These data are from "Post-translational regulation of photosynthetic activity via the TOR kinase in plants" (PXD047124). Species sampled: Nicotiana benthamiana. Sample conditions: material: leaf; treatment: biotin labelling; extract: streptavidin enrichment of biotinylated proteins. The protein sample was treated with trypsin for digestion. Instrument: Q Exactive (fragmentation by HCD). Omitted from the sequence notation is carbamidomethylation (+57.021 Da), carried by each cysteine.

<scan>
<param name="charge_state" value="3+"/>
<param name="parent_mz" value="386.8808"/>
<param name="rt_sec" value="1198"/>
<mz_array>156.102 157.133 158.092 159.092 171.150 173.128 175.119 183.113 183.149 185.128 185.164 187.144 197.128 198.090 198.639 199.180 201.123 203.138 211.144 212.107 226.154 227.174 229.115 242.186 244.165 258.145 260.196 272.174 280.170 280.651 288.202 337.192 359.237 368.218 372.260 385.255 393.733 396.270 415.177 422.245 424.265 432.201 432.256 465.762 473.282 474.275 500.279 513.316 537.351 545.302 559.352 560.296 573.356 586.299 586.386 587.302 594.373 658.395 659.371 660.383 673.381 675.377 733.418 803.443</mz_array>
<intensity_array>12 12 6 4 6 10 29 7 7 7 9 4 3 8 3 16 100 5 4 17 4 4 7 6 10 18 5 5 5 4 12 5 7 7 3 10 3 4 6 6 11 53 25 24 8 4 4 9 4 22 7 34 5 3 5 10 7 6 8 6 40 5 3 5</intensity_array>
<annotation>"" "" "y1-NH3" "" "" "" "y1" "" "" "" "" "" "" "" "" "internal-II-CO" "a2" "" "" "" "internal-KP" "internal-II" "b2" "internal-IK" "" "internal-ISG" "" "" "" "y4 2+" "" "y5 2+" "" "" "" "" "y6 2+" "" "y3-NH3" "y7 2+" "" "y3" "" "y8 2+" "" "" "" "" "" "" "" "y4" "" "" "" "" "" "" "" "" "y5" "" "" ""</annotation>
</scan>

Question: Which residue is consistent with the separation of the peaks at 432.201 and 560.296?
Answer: Observed 128.095, residue mass 128.095, matched to lysine (K).

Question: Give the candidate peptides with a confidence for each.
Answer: DISGIIKPCR
Estimated confidence: 0.99
Other candidates: none in contention

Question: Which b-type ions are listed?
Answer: b2.

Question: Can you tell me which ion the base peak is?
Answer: The identity of the m/z 201.123 peak is a2: the first 2 residues (DI), charge 1+, minus CO.